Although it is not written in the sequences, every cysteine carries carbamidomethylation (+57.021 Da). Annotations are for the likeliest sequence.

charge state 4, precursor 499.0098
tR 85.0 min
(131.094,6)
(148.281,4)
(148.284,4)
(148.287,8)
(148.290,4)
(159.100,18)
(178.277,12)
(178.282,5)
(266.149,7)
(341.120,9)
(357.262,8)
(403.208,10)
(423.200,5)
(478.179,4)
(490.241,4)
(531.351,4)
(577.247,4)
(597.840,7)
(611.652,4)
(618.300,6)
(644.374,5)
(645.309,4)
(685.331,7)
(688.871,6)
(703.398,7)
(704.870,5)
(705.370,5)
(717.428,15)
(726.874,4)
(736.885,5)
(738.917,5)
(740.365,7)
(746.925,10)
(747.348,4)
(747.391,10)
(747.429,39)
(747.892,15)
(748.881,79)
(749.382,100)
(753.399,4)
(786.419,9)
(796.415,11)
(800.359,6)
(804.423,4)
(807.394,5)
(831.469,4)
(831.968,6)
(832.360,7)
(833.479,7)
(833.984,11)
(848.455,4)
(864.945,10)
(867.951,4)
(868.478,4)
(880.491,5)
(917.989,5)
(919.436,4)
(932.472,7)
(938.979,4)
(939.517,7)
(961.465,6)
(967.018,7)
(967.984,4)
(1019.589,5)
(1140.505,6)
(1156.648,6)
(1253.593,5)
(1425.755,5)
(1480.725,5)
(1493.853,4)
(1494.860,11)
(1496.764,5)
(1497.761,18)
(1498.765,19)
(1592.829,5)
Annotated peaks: 131.09 -> z1, 423.20 -> z3, 685.33 -> z5, 800.36 -> z6, 688.87 -> z11(2+), 796.42 -> z13(2+), 864.95 -> z14(2+), 266.15 -> c2, 403.21 -> c3, 490.24 -> c4, 618.30 -> c5, 597.84 -> c10(2+), 736.89 -> c12(2+), 786.42 -> c13(2+), 867.95 -> c14(2+), 932.47 -> c15(2+), 1592.83 -> z13+H
Putative peptide: TFHSQLLRPPDYVYEK (prob. 0.99)
Molecular formula: C93H137N23O26; Calculated mass: 1992.0105 Da; Precursor error: -0.2 ppm; Intensity explained: 16%; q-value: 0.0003

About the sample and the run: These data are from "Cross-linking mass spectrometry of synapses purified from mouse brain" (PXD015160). Taxon: Mus musculus. Cross-linking mass spectrometry of mouse hippocampal synaptosomes cross-linked with DSSO to map synaptic protein complexes. Three biologically independent replicates were analysed, each fractionated by strong cation exchange. Digestion enzyme: trypsin. Instrument: LTQ Orbitrap; fragmentation: ETD.